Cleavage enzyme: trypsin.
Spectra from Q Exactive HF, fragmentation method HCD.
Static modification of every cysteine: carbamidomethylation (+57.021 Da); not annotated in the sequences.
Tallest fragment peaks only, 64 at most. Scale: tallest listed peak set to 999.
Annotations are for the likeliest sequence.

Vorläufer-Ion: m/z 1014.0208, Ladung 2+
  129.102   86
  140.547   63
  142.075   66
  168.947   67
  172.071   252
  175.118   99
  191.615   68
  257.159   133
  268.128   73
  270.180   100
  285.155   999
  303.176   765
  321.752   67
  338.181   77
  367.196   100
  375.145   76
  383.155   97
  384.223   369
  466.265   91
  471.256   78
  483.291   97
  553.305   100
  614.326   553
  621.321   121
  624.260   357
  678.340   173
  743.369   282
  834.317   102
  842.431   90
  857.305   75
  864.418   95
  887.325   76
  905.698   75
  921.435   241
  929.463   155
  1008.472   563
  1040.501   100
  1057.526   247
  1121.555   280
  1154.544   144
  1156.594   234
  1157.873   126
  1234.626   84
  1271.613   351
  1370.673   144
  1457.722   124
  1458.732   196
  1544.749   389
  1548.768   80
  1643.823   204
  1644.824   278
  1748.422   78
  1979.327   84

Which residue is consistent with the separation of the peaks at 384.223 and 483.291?
gap=99.068; residue=valine (V); residue mass=99.068

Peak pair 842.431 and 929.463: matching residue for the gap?
Subtraction gives 87.032, which matches the residue mass of serine (S) (87.032).

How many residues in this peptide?
19 residues.

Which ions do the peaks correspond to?
175.118 (y1+ +R), 303.176 (y2+ +Q), 614.326 (y5+ +PVD), 743.369 (y6+ +E), 842.431 (y7+ +V), 929.463 (y8+ +S), 1057.526 (y9+ +Q), 1156.594 (y10+ +V), 1271.613 (y11+ +D), 1370.673 (y12+ +V), 1457.722 (y13+ +S), 1544.749 (y14+ +S), 1643.823 (y15+ +V), 172.071 (b2+ +NG), 285.155 (b3+ +L), 384.223 (b4+ +V), 483.291 (b5+ +V), 1040.501 (y9-NH3+), 268.128 (b3-NH3+), 367.196 (b4-NH3+), 466.265 (b5-NH3+), 553.305 (b6-NH3+), 257.159 (a3+), 270.180 (GLV internal), 1458.732 (y13+ iso1), 1644.824 (y15+ iso1)

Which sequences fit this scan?
NGLVVSSVDVQSVEPVDQR, 0.99

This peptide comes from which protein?
Major vault protein (MVP, Q14764), residues 631 to 649.

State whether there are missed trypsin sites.
Missed sites: 0.